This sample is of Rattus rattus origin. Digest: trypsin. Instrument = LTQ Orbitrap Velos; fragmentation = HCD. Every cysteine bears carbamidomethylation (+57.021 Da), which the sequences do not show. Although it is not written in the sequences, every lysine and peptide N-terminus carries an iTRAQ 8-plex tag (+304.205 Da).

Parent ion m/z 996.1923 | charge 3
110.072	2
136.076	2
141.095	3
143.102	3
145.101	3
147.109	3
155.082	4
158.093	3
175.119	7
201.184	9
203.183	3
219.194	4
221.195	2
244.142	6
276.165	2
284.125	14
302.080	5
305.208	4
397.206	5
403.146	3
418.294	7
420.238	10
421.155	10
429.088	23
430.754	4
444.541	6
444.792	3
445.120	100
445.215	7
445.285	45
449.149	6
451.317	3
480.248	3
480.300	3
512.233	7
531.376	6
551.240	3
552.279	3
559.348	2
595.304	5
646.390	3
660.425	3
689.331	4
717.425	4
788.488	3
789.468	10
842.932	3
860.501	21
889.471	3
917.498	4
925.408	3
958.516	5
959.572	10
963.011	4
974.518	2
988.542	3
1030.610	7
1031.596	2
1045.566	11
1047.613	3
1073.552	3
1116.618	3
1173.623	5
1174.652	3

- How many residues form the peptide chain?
  Residue count: 29.

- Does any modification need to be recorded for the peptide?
  Nope.

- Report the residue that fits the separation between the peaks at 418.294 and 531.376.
  The gap equals 113.082 and corresponds to leucine or isoleucine (L/I), which has a residue mass of 113.084.

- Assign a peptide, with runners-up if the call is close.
  LLEEAVAGSGAPGELDGAGAEAASALLSR [high]

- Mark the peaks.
  y1-17	158.09
y1	175.12
y2-18	244.14
int PGE	284.13
intact tag	305.21
int PGEL	397.21
b1	418.29
int PGELD	512.23
b2	531.38
y5	559.35
y6	646.39
b3	660.43
y7	717.43
b4	789.47
y18^2	842.93
b5	860.50
y9	917.50
b6	959.57
y10	988.54
b7	1030.61
b7 iso1	1031.60
y11	1045.57
y12	1116.62
y13	1173.62
b9	1174.65

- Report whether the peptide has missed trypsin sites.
  No, none.